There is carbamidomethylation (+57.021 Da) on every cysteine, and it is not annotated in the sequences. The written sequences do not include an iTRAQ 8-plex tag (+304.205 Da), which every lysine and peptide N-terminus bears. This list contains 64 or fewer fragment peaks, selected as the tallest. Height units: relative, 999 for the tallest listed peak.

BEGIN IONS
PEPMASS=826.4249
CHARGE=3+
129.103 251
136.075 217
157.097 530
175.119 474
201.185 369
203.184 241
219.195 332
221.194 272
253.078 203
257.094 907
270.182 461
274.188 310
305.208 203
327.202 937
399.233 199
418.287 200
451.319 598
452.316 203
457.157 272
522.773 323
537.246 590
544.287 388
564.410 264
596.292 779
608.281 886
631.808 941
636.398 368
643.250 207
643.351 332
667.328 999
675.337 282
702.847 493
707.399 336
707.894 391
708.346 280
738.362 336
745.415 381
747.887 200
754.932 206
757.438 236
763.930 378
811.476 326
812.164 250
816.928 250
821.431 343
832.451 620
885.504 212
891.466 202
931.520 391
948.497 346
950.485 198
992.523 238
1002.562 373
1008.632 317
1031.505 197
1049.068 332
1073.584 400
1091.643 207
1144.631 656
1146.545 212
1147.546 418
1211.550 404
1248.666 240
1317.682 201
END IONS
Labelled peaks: 175.119 (y1 +R) | 274.188 (y2 +V) | 745.415 (y7) | 832.451 (y8 +S) | 931.520 (y9 +V) | 1002.562 (y10 +A) | 1073.584 (y11 +A) | 1144.631 (y12 +A) | 522.773 (b7++) | 596.292 (b8++ +M(+15.99)) | 631.808 (b9++ +A) | 667.328 (b10++ +A) | 702.847 (b11++ +A) | 738.362 (b12++ +A) | 992.523 (b18-H2O++) | 270.182 (int GVI)
Leading candidate: THLM(+15.99)SPGM(+15.99)AAAAAVSGVISDVR, probability 0.99
Formula: C97[13C]7H177N30[15N]O34S2 | Calculated monoisotopic mass: 2476.2721 Da | Protein: 3-isopropylmalate dehydratase (PTTT1_LOCUS3400, A0A8J9RZE3) | Location: 126-147 | Organism: Phaeodactylum tricornutum | Order not shown by the fragments: T1-G7, G16-D20

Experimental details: The biological source of the sample is Phaeodactylum tricornutum. Conditions of this sample: material: cells. The digesting enzyme was trypsin. Acquisition was done on LTQ Orbitrap Velos.